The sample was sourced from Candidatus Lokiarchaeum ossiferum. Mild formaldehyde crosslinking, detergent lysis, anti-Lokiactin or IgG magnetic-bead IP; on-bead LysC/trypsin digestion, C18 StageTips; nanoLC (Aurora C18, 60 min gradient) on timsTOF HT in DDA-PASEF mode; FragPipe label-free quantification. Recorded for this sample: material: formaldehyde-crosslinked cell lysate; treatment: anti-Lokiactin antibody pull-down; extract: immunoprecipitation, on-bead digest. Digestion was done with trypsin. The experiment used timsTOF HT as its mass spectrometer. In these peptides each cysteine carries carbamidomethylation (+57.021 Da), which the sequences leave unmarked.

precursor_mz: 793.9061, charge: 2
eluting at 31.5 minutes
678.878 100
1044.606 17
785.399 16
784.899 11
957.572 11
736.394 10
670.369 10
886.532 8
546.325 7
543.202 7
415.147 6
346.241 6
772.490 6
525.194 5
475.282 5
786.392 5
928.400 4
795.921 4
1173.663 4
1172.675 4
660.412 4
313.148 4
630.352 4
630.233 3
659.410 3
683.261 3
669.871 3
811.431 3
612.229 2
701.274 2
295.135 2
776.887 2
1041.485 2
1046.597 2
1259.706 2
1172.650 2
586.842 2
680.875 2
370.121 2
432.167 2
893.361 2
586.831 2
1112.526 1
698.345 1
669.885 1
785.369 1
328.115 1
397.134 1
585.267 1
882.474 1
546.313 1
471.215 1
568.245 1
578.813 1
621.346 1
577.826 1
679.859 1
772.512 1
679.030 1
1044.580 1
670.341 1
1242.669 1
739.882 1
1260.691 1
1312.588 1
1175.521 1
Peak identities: y13++ 678.88; y10 1044.61; parent-NH3++ 785.40; parent-H2O++ 784.90; y9 957.57; y14++ 736.39; y13-NH3++ 670.37; y8 886.53; y5 546.33; b5 543.20; b4 415.15; y3 346.24; y7 772.49; b5-H2O 525.19; y4 475.28; b9 928.40; y11 1172.68; internal-PSQ 313.15; y12++ 630.35; b6 630.23; y6 659.41; b7-H2O 683.26; y13-H2O++ 669.87; b6-H2O 612.23; b7 701.27; b10 1041.49; y12 1259.71; y11++ 586.83; b11 1112.53; b3 328.12; b4-H2O 397.13; internal-PSQSAN 585.27; y12-H2O++ 621.35; y11-H2O++ 577.83; y12-NH3 1242.67; b13 1312.59
Likeliest peptide: DDPSQSANLLAEAKK
Estimated probability: 0.99
Modified residues: none | Elemental formula: C66H111N19O26 | Monoisotopic mass: 1585.7948 Da | Precursor mass error: +1.8 ppm | Bond coverage: 13 of 14 | Source protein: Immunoglobulin G-binding protein A (spa, P38507) | Taxon: Staphylococcus aureus | Observed mass: 1585.798 Da